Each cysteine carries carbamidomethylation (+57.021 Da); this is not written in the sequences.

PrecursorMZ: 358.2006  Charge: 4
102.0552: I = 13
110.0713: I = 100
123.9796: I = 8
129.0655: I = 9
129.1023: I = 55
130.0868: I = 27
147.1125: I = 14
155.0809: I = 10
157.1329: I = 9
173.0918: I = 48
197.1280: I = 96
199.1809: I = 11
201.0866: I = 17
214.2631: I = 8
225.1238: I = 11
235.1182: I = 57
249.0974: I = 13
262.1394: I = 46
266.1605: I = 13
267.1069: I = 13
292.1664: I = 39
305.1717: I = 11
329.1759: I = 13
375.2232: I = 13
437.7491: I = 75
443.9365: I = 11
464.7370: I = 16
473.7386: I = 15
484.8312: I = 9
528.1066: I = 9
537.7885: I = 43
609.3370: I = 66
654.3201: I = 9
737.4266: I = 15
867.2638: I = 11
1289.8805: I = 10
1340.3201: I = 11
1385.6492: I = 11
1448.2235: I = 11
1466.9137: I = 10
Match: ELIAEHKPHIDK
ID confidence: confident, 99%
Modifications: none
Monoisotopic mass: 1428.7725 Da
Explained intensity: 70%
Cleavages seen: 7 of 11
Species: Homo sapiens
Neutral mass: 1428.773 Da
Residues the ladder does not order: E1-I3, A4-E5, P8-H9
Identified fragments:
a1	102.0552
Imm-H	110.0713
y1-18	129.1023
y1-17	130.0868
y1	147.1125
AE-28 internal	173.0918
AE internal	201.0866
b2-18	225.1238
PH internal	235.1182
EH-18 internal	249.0974
y2	262.1394
HK internal	266.1605
EH internal	267.1069
y7(3+)	292.1664
y5(2+)	305.1717
y3	375.2232
y7(2+)	437.7491
y9(2+)	537.7885
y5	609.3370
y6	737.4266

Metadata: Sampled organism(s): Homo sapiens. Sample conditions: material: cultured cells; method: SILAC triplex (light, medium, heavy), Q Exactive HCD DDA; mixed cell types: embryonic stem cells, embryonic stem cell-derived MSC, bone marrow-derived MSC; extract: chromatin-bound protein fraction; fraction: 7. Cleaved with trypsin. Fragmentation mode: HCD.